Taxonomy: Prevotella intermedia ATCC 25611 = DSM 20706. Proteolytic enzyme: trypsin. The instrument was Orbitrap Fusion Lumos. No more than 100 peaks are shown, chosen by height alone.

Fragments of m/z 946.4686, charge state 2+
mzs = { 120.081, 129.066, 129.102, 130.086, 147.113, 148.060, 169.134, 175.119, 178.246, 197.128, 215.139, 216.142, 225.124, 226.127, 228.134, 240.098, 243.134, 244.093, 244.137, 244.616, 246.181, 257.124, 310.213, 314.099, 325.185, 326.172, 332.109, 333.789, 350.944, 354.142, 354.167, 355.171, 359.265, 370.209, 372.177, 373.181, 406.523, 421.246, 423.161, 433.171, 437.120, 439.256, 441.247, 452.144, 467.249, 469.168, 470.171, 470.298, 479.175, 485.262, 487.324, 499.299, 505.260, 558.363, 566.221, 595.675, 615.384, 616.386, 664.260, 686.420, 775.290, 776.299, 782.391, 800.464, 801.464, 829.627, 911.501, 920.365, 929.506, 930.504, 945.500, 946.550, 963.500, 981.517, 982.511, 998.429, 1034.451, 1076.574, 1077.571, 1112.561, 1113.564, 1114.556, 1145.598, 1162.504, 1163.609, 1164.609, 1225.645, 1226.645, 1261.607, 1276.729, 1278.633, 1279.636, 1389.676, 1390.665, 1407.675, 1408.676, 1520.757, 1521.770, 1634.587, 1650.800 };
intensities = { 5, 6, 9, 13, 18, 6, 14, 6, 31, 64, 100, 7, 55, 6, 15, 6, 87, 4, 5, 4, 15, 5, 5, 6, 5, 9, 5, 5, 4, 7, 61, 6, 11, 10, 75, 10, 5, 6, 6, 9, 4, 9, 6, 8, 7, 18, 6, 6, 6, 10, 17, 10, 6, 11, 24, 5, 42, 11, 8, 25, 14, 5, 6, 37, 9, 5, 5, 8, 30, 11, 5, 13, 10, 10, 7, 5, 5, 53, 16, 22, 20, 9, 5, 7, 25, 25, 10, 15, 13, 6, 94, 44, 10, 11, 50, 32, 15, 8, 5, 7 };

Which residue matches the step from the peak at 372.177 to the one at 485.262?
A difference of 113.085 is observed; it matches leucine or isoleucine (L/I), residue mass 113.084.

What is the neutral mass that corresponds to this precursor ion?
M = (m/z − 1.00728) × 2 = 1890.923 Da.

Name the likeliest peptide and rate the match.
  EIELEDSFENAGAQLVK (prob. 0.99)

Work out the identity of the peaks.
immonium F at 120.08, int AG at 129.07, y1-H2O at 129.10, y1-NH3 at 130.09, y1 at 147.11, a2 at 215.14, a2 isotope at 216.14, b2-H2O at 225.12, b2-H2O isotope at 226.13, b2 at 243.13, int EN at 244.09, b2 isotope at 244.14, y2 at 246.18, int GAQ at 257.12, int EDS-H2O at 314.10, int EDS at 332.11, b3-H2O at 354.17, b3-H2O isotope at 355.17, y3 at 359.27, int GAQL at 370.21, b3 at 372.18, b3 isotope at 373.18, b4-H2O at 467.25, y4-NH3 at 470.30, int EDSF at 479.18, b4 at 485.26, y4 at 487.32, y5 at 558.36, y6 at 615.38, y6 isotope at 616.39, y7 at 686.42, y8 at 800.46, y8 isotope at 801.46, y9-H2O at 911.50, y9 at 929.51, y9 isotope at 930.50, y10 at 1076.57, y10 isotope at 1077.57, y11-H2O at 1145.60, y11 at 1163.61, y11 isotope at 1164.61, y12-NH3 at 1261.61, y12 at 1278.63, y12 isotope at 1279.64, y13-H2O at 1389.68, y13 at 1407.68, y13 isotope at 1408.68, y14 at 1520.76, y14 isotope at 1521.77

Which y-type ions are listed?
y1, y2, y3, y4, y5, y6, y7, y8, y9, y10, y11, y12, y13 and y14.

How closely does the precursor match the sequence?
Calculated m/z 946.4678 implies an error of +0.8 ppm.

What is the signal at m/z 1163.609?
For m/z 1163.609, the assignment is y11: the last 11 residues (SFENAGAQLVK), charge 1+.